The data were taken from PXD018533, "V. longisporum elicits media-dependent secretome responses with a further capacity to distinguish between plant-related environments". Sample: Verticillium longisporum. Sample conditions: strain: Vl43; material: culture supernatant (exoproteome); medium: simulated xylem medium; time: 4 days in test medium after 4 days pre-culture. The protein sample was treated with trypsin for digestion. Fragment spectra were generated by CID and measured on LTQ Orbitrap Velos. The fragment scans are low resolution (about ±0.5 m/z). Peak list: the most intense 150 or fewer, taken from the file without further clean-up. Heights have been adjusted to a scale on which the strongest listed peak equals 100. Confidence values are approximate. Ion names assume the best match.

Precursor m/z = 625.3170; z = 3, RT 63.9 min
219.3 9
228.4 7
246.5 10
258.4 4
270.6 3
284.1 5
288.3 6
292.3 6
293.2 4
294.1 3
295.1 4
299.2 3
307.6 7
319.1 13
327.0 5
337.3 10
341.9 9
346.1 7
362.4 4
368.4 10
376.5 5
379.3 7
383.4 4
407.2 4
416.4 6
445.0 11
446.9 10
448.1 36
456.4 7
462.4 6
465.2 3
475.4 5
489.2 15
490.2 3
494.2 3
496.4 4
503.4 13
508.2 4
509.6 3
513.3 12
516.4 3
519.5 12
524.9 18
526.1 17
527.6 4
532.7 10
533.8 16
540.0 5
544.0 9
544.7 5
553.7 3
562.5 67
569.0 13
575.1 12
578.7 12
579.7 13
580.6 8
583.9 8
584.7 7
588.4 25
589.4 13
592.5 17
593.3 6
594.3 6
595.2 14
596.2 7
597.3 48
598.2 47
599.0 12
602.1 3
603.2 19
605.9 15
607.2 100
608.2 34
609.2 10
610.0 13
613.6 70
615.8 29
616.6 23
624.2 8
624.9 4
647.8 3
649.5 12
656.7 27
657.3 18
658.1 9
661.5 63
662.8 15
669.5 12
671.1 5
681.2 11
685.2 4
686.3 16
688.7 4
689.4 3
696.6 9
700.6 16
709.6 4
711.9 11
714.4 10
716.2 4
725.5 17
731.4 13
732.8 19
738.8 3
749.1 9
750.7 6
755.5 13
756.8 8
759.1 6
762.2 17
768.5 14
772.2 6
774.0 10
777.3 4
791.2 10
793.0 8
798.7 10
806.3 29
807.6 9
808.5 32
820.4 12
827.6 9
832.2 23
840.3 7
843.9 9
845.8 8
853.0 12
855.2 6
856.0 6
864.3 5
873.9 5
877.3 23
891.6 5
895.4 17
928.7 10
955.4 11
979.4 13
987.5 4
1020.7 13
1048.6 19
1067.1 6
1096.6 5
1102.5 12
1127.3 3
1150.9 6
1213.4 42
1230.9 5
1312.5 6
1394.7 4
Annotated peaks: 475.4 is y4, 562.5 is y5 +S, 661.5 is y6 +V, 808.5 is y7 +F, 895.4 is y8 +S, 448.1 is y8^2, 807.6 is y14^2, 979.4 is b8, 533.8 is b9^2 +S, 607.2 is b10^2 +F, 700.6 is b12^2 +VS
ID: YPFPVEVFSFVSQAEK
Certainty: 90%
Mods: none
Calculated monoisotopic mass: 1872.9298 Da
Mass error: -0.3 ppm
Share of listed intensity explained: 20%
Source protein: Putative aminoacrylate hydrolase RutD like protein (HYQ45_016504, A0A8I2Z6K6)
Organism: Verticillium longisporum
Precursor neutral mass: 1872.929 Da